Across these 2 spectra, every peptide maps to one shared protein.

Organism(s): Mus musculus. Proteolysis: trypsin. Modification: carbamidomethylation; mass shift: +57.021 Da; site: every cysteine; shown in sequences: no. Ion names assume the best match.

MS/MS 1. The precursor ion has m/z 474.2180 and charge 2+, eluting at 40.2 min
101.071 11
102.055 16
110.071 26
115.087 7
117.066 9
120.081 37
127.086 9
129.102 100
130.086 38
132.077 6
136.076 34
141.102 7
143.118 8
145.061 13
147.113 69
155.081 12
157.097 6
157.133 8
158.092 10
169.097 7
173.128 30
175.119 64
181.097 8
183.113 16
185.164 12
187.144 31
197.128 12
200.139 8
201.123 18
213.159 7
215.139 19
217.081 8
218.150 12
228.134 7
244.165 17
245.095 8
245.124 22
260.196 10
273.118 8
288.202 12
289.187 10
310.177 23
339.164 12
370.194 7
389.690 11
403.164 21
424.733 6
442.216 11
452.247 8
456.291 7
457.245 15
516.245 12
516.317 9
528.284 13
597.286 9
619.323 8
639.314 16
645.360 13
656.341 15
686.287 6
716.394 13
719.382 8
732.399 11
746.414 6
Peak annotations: y1-H2O = 129.102, y1 = 147.113, y1-NH3 = 130.086, imm. F = 120.081, imm. Y = 136.076, y2 = 310.177, y5-NH3 = 639.314, y3 = 457.245, y5 = 656.341, y4 = 528.284, b2 = 145.061, imm. Q = 101.071, a2 = 117.066
Match: SGM[+15.9949]QAFYK
Estimated confidence: 0.99

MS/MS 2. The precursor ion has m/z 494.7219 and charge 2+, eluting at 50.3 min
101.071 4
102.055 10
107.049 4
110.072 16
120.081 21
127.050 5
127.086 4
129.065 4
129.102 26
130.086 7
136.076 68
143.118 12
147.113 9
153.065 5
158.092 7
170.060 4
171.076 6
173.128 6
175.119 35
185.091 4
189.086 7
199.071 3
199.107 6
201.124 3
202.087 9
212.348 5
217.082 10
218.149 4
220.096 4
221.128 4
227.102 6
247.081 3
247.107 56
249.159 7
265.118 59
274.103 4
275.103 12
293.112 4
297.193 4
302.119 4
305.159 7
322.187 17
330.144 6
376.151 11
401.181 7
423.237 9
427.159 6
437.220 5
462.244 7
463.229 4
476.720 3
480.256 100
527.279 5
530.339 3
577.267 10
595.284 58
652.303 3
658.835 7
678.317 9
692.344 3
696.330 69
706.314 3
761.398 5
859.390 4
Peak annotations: y4 = 480.256, y6 = 696.330, imm. Y = 136.076, a2 = 265.118, y5 = 595.284, y1 = 175.119, imm. F = 120.081, y2 = 322.187, b2-H2O = 275.103, b3-H2O = 376.151, internal TD = 217.082, a1 = 102.055, y5-H2O = 577.267, y3 = 423.237, y6-H2O = 678.317, internal TD-CO = 189.086, y4-H2O = 462.244, y1-NH3 = 158.092, y2-NH3 = 305.159, internal TDG = 274.103, b2 = 293.112, y7 = 859.390, y4-NH3 = 463.229, internal TD-H2O = 199.071
Match: EYTDGTFR
Estimated confidence: 0.99

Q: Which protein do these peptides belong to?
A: Hephaestin (Heph, Q9Z0Z4).

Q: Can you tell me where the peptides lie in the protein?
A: SGMQAFYK (355-362), EYTDGTFR (787-794).

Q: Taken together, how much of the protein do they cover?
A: They cover 1% of the protein, 16 of its 1157 residues.